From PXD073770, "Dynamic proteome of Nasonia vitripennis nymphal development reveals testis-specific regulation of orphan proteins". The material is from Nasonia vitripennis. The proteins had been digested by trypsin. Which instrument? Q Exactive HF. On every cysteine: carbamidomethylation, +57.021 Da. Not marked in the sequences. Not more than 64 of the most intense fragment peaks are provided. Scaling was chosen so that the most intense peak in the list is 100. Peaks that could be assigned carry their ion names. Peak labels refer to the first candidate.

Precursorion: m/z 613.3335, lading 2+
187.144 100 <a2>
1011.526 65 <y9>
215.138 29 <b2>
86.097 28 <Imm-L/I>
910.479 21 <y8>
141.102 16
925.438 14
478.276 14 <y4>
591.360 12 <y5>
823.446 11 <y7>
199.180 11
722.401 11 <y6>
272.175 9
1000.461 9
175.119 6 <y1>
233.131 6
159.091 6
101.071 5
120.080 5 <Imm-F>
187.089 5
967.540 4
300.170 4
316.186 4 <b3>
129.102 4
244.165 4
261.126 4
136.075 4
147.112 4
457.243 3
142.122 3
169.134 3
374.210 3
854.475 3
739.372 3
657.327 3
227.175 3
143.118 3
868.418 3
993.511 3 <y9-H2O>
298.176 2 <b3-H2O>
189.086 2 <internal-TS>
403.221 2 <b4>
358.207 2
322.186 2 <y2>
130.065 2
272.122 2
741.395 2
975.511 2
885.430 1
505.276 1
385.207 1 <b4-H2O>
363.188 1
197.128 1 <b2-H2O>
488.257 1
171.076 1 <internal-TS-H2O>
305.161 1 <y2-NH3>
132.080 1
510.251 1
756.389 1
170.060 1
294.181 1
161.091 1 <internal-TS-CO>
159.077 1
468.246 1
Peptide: TITSTMLGVFR [confident]
Mods: none
Monoisotopic mass: 1224.6536 Da
Explained intensity: 67%
Cleavages seen: 8 of 10
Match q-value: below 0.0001
Taxon: Nasonia vitripennis
Measured neutral mass: 1224.652 Da
Probably co-isolated: LWGESFFNPK [z=2] - 147.112 y1, 244.165 y2, 300.170 b2, 358.207 y3, 505.276 y4, 739.372 y6, 868.418 y7, 925.438 y8